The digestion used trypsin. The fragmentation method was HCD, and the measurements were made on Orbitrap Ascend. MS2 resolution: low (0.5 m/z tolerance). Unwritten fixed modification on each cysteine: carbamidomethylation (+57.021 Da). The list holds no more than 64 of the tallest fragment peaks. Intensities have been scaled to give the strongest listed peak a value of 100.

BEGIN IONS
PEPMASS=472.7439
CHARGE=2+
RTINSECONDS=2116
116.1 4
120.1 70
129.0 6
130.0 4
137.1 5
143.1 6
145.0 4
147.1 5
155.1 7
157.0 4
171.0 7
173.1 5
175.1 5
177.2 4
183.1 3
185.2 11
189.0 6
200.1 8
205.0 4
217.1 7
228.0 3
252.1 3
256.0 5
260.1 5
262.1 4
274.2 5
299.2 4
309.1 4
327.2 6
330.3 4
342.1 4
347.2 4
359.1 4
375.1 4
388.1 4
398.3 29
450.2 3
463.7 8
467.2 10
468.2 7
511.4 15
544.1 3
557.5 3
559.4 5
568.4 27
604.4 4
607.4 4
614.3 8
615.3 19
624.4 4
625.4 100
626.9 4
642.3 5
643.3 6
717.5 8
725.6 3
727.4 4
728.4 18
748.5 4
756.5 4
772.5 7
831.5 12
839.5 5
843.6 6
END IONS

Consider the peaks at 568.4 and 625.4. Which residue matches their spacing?
The spacing of 57.0 matches glycine (G), whose residue mass is 57.0.

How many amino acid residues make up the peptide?
Residue count: 10.

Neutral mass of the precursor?
The m/z less the proton mass (1.00728), all multiplied by 2, is 943.473 Da.

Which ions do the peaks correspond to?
[(185.2, "y1 +R[Label:13C(6)15N(4)]"), (327.2, "y3 +AA"), (398.3, "y4 +A"), (511.4, "y5 +L"), (568.4, "y6 +G"), (625.4, "y7 +G"), (772.5, "y8 +F"), (173.1, "b2 +DG"), (155.1, "b2-18"), (359.1, "b4-18"), (145.0, "a2"), (120.1, "immonium F")]

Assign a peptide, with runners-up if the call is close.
{"DGFGGLAAAR[Label:13C(6)15N(4)]": "99%"}

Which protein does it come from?
Far upstream element-binding protein 3 (FUBP3, Q96I24), residues 328 to 337.